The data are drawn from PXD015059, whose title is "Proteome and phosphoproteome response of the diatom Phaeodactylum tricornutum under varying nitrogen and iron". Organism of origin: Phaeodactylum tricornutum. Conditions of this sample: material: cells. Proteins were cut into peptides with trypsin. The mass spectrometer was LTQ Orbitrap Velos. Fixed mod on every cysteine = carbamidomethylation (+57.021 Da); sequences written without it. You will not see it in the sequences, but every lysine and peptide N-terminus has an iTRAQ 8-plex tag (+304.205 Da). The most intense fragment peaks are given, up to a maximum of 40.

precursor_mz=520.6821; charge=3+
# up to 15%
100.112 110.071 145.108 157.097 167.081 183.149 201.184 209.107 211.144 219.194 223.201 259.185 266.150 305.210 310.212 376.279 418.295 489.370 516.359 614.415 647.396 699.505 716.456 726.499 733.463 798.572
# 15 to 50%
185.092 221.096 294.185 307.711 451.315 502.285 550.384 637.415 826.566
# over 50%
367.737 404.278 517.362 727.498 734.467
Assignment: VIPLVPSVK
Est. probability: 0.99
Could also be: n/a
Formula: C60[13C]14H130N16[15N]2O17; Matched intensity: 76%; Cleavages seen: 8 of 8; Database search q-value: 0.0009; Protein match: mannose-6-phosphate isomerase (PMI1, B7FTI5); Organism: Phaeodactylum tricornutum
What each peak is:
| m/z | ion |
|---|---|
| 451.32 | y1 |
| 550.38 | y2 |
| 637.42 | y3 |
| 734.47 | y4 |
| 367.74 | y4^2 |
| 404.28 | b1 |
| 517.36 | b2 |
| 614.42 | b3 |
| 727.50 | b4 |
| 826.57 | b5 |
| 716.46 | y4-H2O |
| 489.37 | a2 |
| 699.51 | a4 |
| 798.57 | a5 |
| 157.10 | internal PS-CO |
| 167.08 | internal PS-H2O |
| 183.15 | internal IP-CO |
| 185.09 | internal PS |
| 211.14 | internal IP |
| 310.21 | internal PLV |
| 305.21 | cleaved tag |